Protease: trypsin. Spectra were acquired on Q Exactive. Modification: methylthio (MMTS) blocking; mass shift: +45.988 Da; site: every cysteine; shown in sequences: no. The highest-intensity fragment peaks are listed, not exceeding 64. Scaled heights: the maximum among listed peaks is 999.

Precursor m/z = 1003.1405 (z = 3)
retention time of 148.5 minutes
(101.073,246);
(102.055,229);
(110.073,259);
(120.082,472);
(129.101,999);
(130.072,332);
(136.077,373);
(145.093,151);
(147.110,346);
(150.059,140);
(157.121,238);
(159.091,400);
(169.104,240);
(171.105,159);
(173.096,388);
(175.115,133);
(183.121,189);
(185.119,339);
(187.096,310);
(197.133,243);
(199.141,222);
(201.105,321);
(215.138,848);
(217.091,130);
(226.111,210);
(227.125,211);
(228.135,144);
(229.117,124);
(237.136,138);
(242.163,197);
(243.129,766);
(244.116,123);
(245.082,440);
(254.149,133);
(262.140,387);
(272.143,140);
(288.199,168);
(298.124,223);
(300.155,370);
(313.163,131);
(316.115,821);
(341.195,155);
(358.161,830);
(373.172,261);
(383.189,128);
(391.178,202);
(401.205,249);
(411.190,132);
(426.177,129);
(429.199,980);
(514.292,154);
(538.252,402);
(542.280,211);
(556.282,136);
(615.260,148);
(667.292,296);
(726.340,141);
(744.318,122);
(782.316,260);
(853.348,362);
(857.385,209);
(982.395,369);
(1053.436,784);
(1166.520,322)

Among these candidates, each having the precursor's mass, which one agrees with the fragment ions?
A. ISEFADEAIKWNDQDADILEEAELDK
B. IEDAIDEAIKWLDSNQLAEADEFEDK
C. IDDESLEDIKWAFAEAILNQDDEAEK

B; IEDAIDEAIKWLDSNQLAEADEFEDK. Counting the matched b and y ions gives 1 for A, 14 for B and 1 for C.

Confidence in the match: near certain
Matched peaks:
| m/z | ion |
|---|---|
| 262.140 | y(2) |
| 391.178 | y(3) |
| 538.252 | y(4) |
| 667.292 | y(5) |
| 782.316 | y(6) |
| 853.348 | y(7) |
| 982.395 | y(8) |
| 1053.436 | y(9) |
| 1166.520 | y(10) |
| 243.129 | b(2) |
| 358.161 | b(3) |
| 429.199 | b(4) |
| 542.280 | b(5) |
| 857.385 | b(8) |
| 129.101 | y(1)-H2O |
| 373.172 | y(3)-H2O |
| 411.190 | b(4)-H2O |
| 215.138 | a(2) |
| 401.205 | a(4) |
| 229.117 | internal ID |
| 300.155 | internal DAI |
| 316.115 | internal EDA |
| 102.055 | E immonium |
| 120.082 | F immonium |
| 159.091 | W immonium |